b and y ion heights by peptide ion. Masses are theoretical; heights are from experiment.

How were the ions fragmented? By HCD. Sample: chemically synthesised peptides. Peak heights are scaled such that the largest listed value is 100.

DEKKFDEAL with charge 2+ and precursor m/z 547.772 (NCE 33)
mass_to_charge: 132.102; h: 100; ion: y1
mass_to_charge: 203.139; h: 52; ion: y2
mass_to_charge: 245.077; h: 57; ion: b2
mass_to_charge: 373.172; h: 7; ion: b3
mass_to_charge: 382.185; h: 27; ion: b6++
mass_to_charge: 425.737; h: 13; ion: y7++
mass_to_charge: 446.706; h: 12; ion: b7++
mass_to_charge: 447.209; h: 10; ion: y4
mass_to_charge: 482.225; h: 31; ion: b8++
mass_to_charge: 490.258; h: 15; ion: y8++
mass_to_charge: 501.267; h: 19; ion: b4
mass_to_charge: 594.277; h: 9; ion: y5
mass_to_charge: 648.335; h: 53; ion: b5
mass_to_charge: 722.372; h: 26; ion: y6
mass_to_charge: 763.362; h: 20; ion: b6
mass_to_charge: 850.467; h: 33; ion: y7
mass_to_charge: 892.405; h: 29; ion: b7
mass_to_charge: 963.442; h: 37; ion: b8

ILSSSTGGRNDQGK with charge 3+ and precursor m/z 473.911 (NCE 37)
mass_to_charge: 147.113; h: 57; ion: y1
mass_to_charge: 204.134; h: 60; ion: y2
mass_to_charge: 227.175; h: 38; ion: b2
mass_to_charge: 332.193; h: 38; ion: y3
mass_to_charge: 416.207; h: 32; ion: y8++
mass_to_charge: 430.235; h: 7; ion: b9++
mass_to_charge: 447.220; h: 7; ion: y4
mass_to_charge: 466.731; h: 27; ion: y9++
mass_to_charge: 487.257; h: 5; ion: b10++
mass_to_charge: 510.247; h: 53; ion: y10++
mass_to_charge: 544.770; h: 6; ion: b11++
mass_to_charge: 553.763; h: 43; ion: y11++
mass_to_charge: 597.279; h: 100; ion: y12++
mass_to_charge: 653.821; h: 26; ion: y13++
mass_to_charge: 774.385; h: 20; ion: y7
mass_to_charge: 831.407; h: 93; ion: y8
mass_to_charge: 932.454; h: 65; ion: y9
mass_to_charge: 1019.486; h: 55; ion: y10
mass_to_charge: 1106.518; h: 27; ion: y11
mass_to_charge: 1193.551; h: 13; ion: y12

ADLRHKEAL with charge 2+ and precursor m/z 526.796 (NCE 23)
mass_to_charge: 132.102; h: 2; ion: y1
mass_to_charge: 332.182; h: 4; ion: y3
mass_to_charge: 361.209; h: 6; ion: b6++
mass_to_charge: 425.730; h: 25; ion: b7++
mass_to_charge: 433.764; h: 100; ion: y7++
mass_to_charge: 461.249; h: 33; ion: b8++
mass_to_charge: 491.277; h: 3; ion: y8++
mass_to_charge: 593.315; h: 3; ion: b5
mass_to_charge: 721.410; h: 6; ion: b6

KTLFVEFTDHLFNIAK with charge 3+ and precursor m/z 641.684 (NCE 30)
mass_to_charge: 147.113; h: 65; ion: y1
mass_to_charge: 218.150; h: 66; ion: y2
mass_to_charge: 230.150; h: 26; ion: b2
mass_to_charge: 331.234; h: 12; ion: y3
mass_to_charge: 343.234; h: 10; ion: b3
mass_to_charge: 421.748; h: 36; ion: y7++
mass_to_charge: 445.277; h: 20; ion: y4
mass_to_charge: 479.261; h: 9; ion: y8++
mass_to_charge: 490.302; h: 11; ion: b4
mass_to_charge: 529.785; h: 13; ion: y9++
mass_to_charge: 589.371; h: 14; ion: b5
mass_to_charge: 592.345; h: 54; ion: y5
mass_to_charge: 603.319; h: 35; ion: y10++
mass_to_charge: 609.811; h: 37; ion: b10++
mass_to_charge: 666.353; h: 25; ion: b11++
mass_to_charge: 667.841; h: 39; ion: y11++
mass_to_charge: 705.429; h: 44; ion: y6
mass_to_charge: 717.375; h: 72; ion: y12++
mass_to_charge: 739.888; h: 15; ion: b12++
mass_to_charge: 790.909; h: 99; ion: y13++
mass_to_charge: 796.909; h: 72; ion: b13++
mass_to_charge: 842.488; h: 31; ion: y7
mass_to_charge: 847.451; h: 100; ion: y14++
mass_to_charge: 853.451; h: 27; ion: b14++
mass_to_charge: 865.482; h: 8; ion: b7
mass_to_charge: 888.970; h: 35; ion: b15++
mass_to_charge: 897.975; h: 96; ion: y15++
mass_to_charge: 957.515; h: 25; ion: y8
mass_to_charge: 966.529; h: 2; ion: b8
mass_to_charge: 1058.563; h: 28; ion: y9
mass_to_charge: 1081.556; h: 27; ion: b9
mass_to_charge: 1205.631; h: 33; ion: y10
mass_to_charge: 1218.615; h: 5; ion: b10
mass_to_charge: 1334.674; h: 26; ion: y11
mass_to_charge: 1433.742; h: 11; ion: y12
mass_to_charge: 1580.811; h: 5; ion: y13

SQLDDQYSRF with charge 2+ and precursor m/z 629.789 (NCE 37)
mass_to_charge: 166.086; h: 11; ion: y1
mass_to_charge: 216.098; h: 100; ion: b2
mass_to_charge: 322.187; h: 8; ion: y2
mass_to_charge: 329.182; h: 3; ion: b3
mass_to_charge: 409.219; h: 17; ion: y3
mass_to_charge: 444.209; h: 4; ion: b4
mass_to_charge: 572.283; h: 28; ion: y4
mass_to_charge: 700.341; h: 61; ion: y5
mass_to_charge: 815.368; h: 59; ion: y6
mass_to_charge: 930.395; h: 71; ion: y7
mass_to_charge: 1043.479; h: 88; ion: y8